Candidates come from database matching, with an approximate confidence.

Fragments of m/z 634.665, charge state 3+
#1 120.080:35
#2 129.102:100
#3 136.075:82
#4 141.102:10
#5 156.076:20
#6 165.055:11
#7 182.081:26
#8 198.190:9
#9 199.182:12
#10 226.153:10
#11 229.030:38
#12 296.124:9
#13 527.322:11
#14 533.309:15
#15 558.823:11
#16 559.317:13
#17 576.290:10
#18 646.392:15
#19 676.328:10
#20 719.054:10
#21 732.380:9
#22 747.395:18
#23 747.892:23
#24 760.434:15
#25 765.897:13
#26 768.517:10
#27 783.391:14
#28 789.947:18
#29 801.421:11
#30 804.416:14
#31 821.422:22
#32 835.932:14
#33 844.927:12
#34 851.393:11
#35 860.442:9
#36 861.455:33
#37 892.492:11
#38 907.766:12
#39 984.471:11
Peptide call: KAIGYLNTGYQRQLNY
Confidence: 99%
PTMs: none | Theoretical neutral mass: 1900.9795 Da | Bonds covered: 7 of 15 | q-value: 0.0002 | Source protein: Alpha-2-macroglobulin (A2M, P01023) | Taxon: Homo sapiens | Precursor neutral mass: 1900.973 Da
Peak annotations: 182.081 y1, 296.124 y2, 821.422 y6, 533.309 b5, 646.392 b6, 760.434 b7, 747.395 b13²⁺, 576.290 internal-YQRQ, 136.075 Imm-Y, 747.892 b13²⁺ iso1

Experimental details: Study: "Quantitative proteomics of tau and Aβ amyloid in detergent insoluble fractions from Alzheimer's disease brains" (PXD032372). Species of origin: Homo sapiens. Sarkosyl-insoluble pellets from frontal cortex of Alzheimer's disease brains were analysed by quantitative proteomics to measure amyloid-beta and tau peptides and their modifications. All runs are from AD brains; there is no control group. The sample: material: frontal cortex; clinical group: Alzheimer's disease. The enzyme used for digestion was Lys-N. MS instrument: Orbitrap Eclipse | fragmentation: HCD.